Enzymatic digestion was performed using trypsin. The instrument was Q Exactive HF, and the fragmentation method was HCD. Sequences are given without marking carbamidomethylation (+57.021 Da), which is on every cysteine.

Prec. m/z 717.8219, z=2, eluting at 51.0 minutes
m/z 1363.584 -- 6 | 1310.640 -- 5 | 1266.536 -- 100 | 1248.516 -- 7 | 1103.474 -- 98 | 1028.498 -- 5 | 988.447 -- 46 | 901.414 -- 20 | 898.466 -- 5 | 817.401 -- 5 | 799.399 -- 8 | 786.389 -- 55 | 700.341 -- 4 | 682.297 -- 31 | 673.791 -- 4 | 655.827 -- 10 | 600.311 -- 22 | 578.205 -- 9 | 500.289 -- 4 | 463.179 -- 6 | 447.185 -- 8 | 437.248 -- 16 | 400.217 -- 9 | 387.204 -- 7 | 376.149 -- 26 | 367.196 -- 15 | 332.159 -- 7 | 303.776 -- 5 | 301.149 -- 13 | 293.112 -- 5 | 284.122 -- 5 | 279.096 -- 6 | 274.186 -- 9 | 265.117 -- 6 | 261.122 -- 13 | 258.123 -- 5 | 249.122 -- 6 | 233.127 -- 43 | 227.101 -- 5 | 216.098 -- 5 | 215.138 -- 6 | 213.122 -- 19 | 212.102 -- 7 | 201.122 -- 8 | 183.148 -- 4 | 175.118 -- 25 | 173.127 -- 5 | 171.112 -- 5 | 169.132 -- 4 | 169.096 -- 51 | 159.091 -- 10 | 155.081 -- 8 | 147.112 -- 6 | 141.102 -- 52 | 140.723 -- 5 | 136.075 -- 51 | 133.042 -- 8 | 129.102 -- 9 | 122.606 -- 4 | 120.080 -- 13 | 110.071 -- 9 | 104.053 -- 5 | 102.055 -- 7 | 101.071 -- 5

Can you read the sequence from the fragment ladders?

The uncharged mass of the precursor at m/z 717.8219 (2+) is 1433.629 Da.

In the y series, reading runs from the C-terminus and begins at water plus a proton (19.018):
y1 175.118: +156.100 = R
y2 274.186: +99.068 = V
y3 437.248: +163.062 = Y
y4 600.311: +163.063 = Y
y5 786.389: +186.078 = W
y6 901.414: +115.025 = D
y7 988.447: +87.033 = S
y8 1103.474: +115.027 = D
y9 1266.536: +163.062 = Y
y10 1363.584: +97.048 = P
MH+ - last y ion: 71.05 = A

Beginning at a proton (1.007), read the b ions from the N-terminus:
b2 169.096: +168.089 = a gap, perhaps A + P
b3 332.159: +163.063 = Y
b4 447.185: +115.026 = D

Matched peptide: APYDSDWYYVR. Calculated mass: 1433.625 Da.

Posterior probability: 0.99
Ions assigned:
175.118  y1
274.186  y2
437.248  y3
600.311  y4
786.389  y5
901.414  y6
988.447  y7
1103.474  y8
1266.536  y9
1363.584  y10
682.297  y10^2+
169.096  b2
332.159  b3
447.185  b4
1248.516  y9-H2O
673.791  y10-NH3^2+
141.102  a2
233.127  internal PY-CO
261.122  internal PY
279.096  internal YD
376.149  internal PYD
463.179  internal PYDS
578.205  internal PYDSD
136.075  imm. Y
159.091  imm. W